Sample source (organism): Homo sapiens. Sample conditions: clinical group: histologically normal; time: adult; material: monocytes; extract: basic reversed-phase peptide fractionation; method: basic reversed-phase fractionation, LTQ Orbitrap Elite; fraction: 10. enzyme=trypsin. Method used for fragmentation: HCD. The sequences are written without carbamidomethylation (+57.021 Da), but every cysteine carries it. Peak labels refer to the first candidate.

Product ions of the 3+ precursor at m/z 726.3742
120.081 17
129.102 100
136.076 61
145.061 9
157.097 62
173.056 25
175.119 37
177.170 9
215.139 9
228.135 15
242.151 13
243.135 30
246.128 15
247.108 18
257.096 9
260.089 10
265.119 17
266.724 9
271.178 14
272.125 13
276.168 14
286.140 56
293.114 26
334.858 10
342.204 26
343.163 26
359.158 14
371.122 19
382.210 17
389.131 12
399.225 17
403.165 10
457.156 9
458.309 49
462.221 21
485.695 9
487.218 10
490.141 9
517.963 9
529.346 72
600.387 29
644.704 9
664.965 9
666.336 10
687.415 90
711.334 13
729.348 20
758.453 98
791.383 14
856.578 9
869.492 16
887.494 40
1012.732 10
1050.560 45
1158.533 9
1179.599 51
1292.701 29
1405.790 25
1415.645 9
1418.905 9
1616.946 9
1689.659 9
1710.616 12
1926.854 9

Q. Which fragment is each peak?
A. [(129.102, "a1+"), (758.453, "y8+"), (687.415, "y7+"), (529.346, "y5+"), (157.097, "b1+"), (136.076, "immonium Y"), (286.140, "b2+"), (1179.599, "y11+"), (458.309, "y4+"), (1050.560, "y10+"), (887.494, "y9+"), (175.119, "y1+"), (243.135, "internal-LE"), (600.387, "y6+"), (343.163, "b3+"), (293.114, "internal-EY"), (265.119, "internal-EY-CO"), (869.492, "y9-H2O+"), (228.135, "internal-VQ"), (359.158, "internal-GSDV"), (271.178, "y2-NH3+"), (242.151, "internal-QL"), (389.131, "internal-EGSD"), (260.089, "internal-GSD"), (215.139, "internal-LE-CO"), (145.061, "internal-GS")]

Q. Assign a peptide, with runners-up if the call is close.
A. [Carbamyl]-LEGSDVQLLEYEASAAGLIR 99%